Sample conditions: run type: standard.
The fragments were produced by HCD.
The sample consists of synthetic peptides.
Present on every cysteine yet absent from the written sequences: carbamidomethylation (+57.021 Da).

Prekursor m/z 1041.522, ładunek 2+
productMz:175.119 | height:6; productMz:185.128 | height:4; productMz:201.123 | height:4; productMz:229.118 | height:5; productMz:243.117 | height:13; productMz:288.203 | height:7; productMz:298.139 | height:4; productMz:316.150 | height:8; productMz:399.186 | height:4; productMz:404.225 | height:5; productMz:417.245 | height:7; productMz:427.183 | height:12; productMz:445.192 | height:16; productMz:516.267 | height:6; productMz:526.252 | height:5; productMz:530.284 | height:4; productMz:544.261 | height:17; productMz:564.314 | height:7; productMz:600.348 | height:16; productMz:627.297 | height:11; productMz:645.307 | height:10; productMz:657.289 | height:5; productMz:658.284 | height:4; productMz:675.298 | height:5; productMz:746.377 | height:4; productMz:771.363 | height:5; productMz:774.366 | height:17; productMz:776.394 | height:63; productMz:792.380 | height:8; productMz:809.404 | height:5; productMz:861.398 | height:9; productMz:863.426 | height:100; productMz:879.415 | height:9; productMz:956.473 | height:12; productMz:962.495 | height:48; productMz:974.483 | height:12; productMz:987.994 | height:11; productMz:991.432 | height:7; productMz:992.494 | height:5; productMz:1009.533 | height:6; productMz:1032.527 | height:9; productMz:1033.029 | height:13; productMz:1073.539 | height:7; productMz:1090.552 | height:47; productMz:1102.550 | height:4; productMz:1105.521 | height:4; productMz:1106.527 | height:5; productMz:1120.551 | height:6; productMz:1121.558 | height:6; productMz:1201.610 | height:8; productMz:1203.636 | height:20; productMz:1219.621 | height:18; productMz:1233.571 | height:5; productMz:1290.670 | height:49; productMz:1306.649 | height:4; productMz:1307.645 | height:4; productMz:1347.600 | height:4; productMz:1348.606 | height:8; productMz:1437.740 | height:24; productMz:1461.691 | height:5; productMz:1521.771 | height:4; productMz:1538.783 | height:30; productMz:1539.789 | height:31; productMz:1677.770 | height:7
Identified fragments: 175.119 (y1), 288.203 (y2), 417.245 (y3), 564.314 (y4), 776.394 (y6), 863.426 (y7), 962.495 (y8), 1090.552 (y9), 1203.636 (y10), 1290.670 (y11), 1437.740 (y12), 1538.783 (y13), 229.118 (b2), 316.150 (b3), 445.192 (b4), 544.261 (b5), 645.307 (b6), 792.380 (b7), 879.415 (b8), 992.494 (b9), 1120.551 (b10), 1219.621 (b11), 1306.649 (b12), 1521.771 (y13-NH3), 298.139 (b3-H2O), 427.183 (b4-H2O), 526.252 (b5-H2O), 627.297 (b6-H2O), 774.366 (b7-H2O), 861.398 (b8-H2O), 974.483 (b9-H2O), 1102.550 (b10-H2O), 1201.610 (b11-H2O), 201.123 (a2), 516.267 (a5), 399.186 (internal VSPD), 1121.558 (b10 iso1), 1307.645 (b12 iso1), 1539.789 (y13 iso1)
Possible peptides:
#1 DLSEVTFSLQVSPDFELR [near certain]
Modified residues: none | Formula: C93H144N22O32 | Calculated mass: 2081.0317 Da | Explained intensity: 79% | Cleavages seen: 15 of 17 | Neutral mass: 2081.029 Da